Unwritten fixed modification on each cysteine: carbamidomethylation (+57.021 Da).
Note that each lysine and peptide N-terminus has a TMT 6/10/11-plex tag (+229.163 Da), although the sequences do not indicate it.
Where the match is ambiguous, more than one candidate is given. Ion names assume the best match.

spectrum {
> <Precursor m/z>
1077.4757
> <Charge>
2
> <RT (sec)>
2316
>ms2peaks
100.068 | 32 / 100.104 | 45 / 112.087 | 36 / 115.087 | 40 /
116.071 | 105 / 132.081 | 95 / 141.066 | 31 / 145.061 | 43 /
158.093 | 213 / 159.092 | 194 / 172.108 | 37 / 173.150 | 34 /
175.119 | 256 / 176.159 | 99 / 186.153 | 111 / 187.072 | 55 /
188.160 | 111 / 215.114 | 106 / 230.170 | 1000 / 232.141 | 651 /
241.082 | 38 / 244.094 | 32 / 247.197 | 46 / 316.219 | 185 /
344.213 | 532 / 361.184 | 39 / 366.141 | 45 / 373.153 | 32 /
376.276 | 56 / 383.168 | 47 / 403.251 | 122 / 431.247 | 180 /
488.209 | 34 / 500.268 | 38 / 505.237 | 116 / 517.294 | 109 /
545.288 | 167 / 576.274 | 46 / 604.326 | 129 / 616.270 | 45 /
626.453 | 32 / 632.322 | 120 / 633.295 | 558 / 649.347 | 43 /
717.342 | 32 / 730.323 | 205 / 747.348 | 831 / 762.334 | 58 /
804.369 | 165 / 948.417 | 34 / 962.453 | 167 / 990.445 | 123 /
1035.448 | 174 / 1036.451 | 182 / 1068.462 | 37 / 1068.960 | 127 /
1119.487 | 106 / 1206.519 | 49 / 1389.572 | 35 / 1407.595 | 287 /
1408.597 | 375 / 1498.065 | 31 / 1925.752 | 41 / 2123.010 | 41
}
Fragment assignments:
230.170 tag ion
747.348 b5
232.141 y2
633.295 y7
344.213 b1
1408.597 y13 iso1
1407.595 y13
175.119 y1
158.093 y1-17
730.323 b5-17
159.092 immonium W
316.219 a1
1036.451 y10 iso1
431.247 b2
1035.448 y10
962.453 a7
545.288 b3
804.369 b6
604.326 a4
1068.960 p-17^2
990.445 b7
403.251 a2
632.322 b4
505.237 y5
517.294 a3
215.114 y2-17
1119.487 b8
762.334 y8
187.072 int. EG
1206.519 b9
576.274 y6
616.270 y7-17
145.061 int. SG
361.184 y3
1068.462 p-18^2
112.087 immonium R-17
1389.572 y13-18
488.209 y5-17
948.417 y9
373.153 int. GWE
244.094 int. GEG
Rank 1: NSNSDGWESWEGASGEGR
Certainty: very high
Mods: only the fixed ones
Chemical formula: C86[13C]4H129N26[15N]O35
Monoisotopic mass: 2152.9249 Da
Source protein: ADP-ribosylation factor GTPase-activating protein 1 (Arfgap1, Q9EPJ9)
Protein's organism: Mus musculus
Measured neutral mass: 2152.937 Da
Residues the ladder does not order: S14-G15

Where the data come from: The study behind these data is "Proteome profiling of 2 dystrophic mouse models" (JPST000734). The specimen is from Mus musculus. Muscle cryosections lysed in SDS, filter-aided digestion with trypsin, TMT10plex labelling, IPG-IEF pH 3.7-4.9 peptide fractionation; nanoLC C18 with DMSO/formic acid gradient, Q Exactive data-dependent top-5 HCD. Conditions of this sample: strain: C57BL/6 background; material: tibialis anterior muscle; health: mixed: healthy and Duchenne muscular dystrophy models; time: 80 weeks of age; multiplexed genotypes: wild type, mdx, mdx52 (3 mice each); fraction: IEF fraction 16. Protease: trypsin. The peptide ions were fragmented by HCD; the mass spectrometer was Q Exactive.